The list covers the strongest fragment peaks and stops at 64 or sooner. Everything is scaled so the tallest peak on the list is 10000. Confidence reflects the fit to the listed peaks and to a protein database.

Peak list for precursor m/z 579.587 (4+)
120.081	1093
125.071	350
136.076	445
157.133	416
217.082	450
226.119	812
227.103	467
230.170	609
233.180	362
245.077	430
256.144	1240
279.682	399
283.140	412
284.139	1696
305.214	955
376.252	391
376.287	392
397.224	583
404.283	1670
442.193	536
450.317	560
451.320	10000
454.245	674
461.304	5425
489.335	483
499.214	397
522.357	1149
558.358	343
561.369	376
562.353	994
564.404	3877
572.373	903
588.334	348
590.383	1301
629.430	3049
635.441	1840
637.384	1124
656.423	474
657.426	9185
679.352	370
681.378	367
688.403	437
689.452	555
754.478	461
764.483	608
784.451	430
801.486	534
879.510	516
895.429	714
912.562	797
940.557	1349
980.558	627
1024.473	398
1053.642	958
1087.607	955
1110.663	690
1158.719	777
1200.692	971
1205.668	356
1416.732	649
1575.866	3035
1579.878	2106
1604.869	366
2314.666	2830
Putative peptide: (tmtpro)-VGPVPWLGPQTDEAIK(tmtpro)
Probability: 99%
PTMs: a TMTpro tag on the N-terminus and a TMTpro tag on K16; Formula: C95[13C]14H173N21[15N]4O29; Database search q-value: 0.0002; Residues whose order the peaks leave open: P9-Q10
Peak assignments: 217.082 is internal TD, 226.119 is internal PQ, 245.077 is internal DE, 256.144 is internal PW-CO, 283.140 is internal GPQ, 284.139 is internal PW, 305.214 is intact tag, 376.287 is a1, 397.224 is internal PWL, 404.283 is b1, 442.193 is internal PQTD, 451.320 is y1, 454.245 is internal PWLG, 461.304 is b2, 558.358 is b3, 564.404 is y2, 629.430 is a4, 635.441 is y3, 657.426 is b4, 679.352 is internal PWLGPQ, 754.478 is b5, 764.483 is y4, 879.510 is y5, 912.562 is a6, 940.557 is b6, 980.558 is y6, 1053.642 is b7, 1110.663 is b8, 1205.668 is y8

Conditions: Sample: Rattus norvegicus. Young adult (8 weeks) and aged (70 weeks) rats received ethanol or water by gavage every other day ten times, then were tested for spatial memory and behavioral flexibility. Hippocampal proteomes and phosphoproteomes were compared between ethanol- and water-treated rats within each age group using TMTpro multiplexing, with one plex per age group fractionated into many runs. Peptides were produced with trypsin as the protease. Measurements were performed with Q Exactive HF as the instrument.